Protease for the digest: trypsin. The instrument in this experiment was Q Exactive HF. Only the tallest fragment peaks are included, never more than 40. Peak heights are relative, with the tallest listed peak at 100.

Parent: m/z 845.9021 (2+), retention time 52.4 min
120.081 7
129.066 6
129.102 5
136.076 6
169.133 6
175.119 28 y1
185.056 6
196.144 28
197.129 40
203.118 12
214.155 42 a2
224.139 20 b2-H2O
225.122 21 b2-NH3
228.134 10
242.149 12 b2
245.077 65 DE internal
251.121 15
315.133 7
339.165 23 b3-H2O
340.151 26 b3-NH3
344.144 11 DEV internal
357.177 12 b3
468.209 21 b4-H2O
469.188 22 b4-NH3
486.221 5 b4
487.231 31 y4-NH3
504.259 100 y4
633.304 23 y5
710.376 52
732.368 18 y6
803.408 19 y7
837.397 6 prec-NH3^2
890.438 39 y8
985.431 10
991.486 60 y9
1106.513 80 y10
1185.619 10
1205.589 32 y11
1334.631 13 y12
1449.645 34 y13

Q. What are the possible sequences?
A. QLDEVDTSAVEPMTR
Assignment confidence: 99%

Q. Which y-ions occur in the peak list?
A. y1, y4, y5, y6, y7, y8, y9, y10, y11, y12 and y13.

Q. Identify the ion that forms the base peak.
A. m/z 504.259 is identified as y4, representing the last 4 residues (PMTR), charge 1+.

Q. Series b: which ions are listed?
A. b2, b3 and b4.

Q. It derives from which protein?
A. Aspartyl/glutamyl-tRNA(Asn/Gln) amidotransferase subunit C (gatC, N0B595, Hyphomicrobium denitrificans), residues 40 to 54.